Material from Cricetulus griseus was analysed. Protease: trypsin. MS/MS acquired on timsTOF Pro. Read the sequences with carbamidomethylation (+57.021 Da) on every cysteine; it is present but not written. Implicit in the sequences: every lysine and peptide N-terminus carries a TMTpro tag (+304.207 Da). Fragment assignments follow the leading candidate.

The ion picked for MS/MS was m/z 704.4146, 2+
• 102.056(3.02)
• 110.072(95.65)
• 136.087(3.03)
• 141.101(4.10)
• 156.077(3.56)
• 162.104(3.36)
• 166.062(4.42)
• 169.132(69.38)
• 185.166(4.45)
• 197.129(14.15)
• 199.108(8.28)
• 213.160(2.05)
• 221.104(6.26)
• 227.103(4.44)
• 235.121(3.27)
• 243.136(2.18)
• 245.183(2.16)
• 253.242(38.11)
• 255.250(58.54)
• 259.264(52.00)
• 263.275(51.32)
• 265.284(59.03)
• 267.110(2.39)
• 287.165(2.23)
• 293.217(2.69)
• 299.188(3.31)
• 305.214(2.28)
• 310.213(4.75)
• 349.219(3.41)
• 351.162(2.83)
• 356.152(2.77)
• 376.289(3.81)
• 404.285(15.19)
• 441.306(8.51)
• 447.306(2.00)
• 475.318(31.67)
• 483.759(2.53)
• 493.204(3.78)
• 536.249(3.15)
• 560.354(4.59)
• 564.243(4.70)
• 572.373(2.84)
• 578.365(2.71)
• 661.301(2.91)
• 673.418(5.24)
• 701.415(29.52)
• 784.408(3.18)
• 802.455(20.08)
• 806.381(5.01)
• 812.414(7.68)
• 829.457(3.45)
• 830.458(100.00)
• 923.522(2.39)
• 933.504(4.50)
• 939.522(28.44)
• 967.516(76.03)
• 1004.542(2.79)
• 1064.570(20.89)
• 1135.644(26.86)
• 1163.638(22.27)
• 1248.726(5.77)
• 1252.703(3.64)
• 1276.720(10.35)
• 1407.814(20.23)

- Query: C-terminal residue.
  It is leucine or isoleucine (L/I).

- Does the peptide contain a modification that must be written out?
  No, none.

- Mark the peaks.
  245.183 (y2), 441.306 (y4), 578.365 (y5), 933.504 (y8), 1004.542 (y9), 404.285 (b1), 475.318 (b2), 572.373 (b3), 701.415 (b4), 830.458 (b5), 967.516 (b6), 1064.570 (b7), 1163.638 (b8), 1276.720 (b9), 376.289 (a1), 673.418 (a4), 939.522 (a6), 1135.644 (a8), 1248.726 (a9), 1407.814 (precursor), 169.132 (int. PV-CO), 185.166 (int. VL-CO), 197.129 (int. PV), 199.108 (int. PE-CO), 213.160 (int. VL), 227.103 (int. PE), 235.121 (int. HP), 267.110 (int. EH), 310.213 (int. PVL), 493.204 (int. PEEH), 102.056 (imm. E), 110.072 (imm. H), 305.214 (cleaved tag)

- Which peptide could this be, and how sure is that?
  VAPEEHPVLL
Conf.: firm, 99%